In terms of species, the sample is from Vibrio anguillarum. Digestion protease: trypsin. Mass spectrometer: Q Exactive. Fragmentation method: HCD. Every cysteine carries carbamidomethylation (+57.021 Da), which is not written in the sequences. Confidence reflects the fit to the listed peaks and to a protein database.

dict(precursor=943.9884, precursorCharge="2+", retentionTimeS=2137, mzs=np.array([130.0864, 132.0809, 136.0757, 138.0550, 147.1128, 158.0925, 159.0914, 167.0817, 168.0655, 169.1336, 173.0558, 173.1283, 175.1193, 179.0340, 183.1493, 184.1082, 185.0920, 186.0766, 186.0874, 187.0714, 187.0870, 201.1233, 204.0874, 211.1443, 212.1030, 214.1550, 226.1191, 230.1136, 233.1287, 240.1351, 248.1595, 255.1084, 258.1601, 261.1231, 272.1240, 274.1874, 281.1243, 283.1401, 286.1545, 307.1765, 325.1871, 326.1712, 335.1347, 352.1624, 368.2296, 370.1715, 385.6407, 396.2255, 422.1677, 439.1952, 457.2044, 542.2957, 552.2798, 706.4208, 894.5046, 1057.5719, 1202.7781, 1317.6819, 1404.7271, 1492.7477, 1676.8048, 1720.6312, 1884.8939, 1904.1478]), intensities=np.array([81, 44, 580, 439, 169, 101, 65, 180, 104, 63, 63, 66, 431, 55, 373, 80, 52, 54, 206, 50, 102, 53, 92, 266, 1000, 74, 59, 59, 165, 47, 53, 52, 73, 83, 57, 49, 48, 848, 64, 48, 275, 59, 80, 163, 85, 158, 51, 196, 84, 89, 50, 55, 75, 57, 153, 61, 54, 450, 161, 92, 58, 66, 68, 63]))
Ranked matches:
* LPNASSPYYSTTAFLVR [almost certain]
Mods: none
Elemental formula: C87H131N21O26
Error: +2.6 ppm
Share of listed intensity explained: 48%
Bond coverage: 10 of 16
Order not fixed by the main ion series: L1-P2, P7-Y8, S10-T11, T12-L15
Annotation:
  136.08 imm(Y)
  158.09 y1-NH3
  175.12 y1
  183.15 a2
  211.14 b2
  272.12 internal-SSP
  274.19 y2
  283.14 internal-PNA
  307.18 b3-H2O
  325.19 b3
  368.23 a4
  370.17 internal-PNAS
  396.23 b4
  457.20 internal-PNASS
  552.28 b6-H2O
  706.42 y6
  894.50 y8
  1057.57 y9
  1317.68 y11
  1404.73 y12